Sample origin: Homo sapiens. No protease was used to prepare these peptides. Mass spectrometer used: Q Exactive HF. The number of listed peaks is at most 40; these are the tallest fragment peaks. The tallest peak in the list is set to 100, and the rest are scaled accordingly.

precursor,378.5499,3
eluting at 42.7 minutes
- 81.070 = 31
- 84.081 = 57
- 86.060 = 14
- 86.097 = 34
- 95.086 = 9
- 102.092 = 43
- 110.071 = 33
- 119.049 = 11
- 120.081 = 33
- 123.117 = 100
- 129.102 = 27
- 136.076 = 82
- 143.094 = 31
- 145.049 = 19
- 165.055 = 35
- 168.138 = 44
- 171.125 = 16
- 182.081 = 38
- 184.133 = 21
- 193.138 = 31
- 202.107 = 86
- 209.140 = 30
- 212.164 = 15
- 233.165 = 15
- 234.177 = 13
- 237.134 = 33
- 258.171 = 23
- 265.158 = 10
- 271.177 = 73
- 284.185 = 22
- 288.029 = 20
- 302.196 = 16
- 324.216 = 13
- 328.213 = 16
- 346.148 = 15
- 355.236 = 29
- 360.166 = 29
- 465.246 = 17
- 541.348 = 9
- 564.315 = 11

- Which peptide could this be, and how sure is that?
  HVIDVKFLY
Match confidence: 0.98
Could also be: nothing close

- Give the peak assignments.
  imm. K-NH3 84.081 | imm. L/I 86.097 | imm. H 110.071 | imm. F 120.081 | imm. Y 136.076 | y1 182.081 | a2 209.140 | b2 237.134 | b4 465.246 | b5 564.315

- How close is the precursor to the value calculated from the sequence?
  Calculated m/z 378.5500 implies an error of -0.2 ppm.

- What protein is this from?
  DNA damage-binding protein 1 (DDB1, Q16531), residues 163 to 171.

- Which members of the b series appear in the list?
  b2, b4 and b5.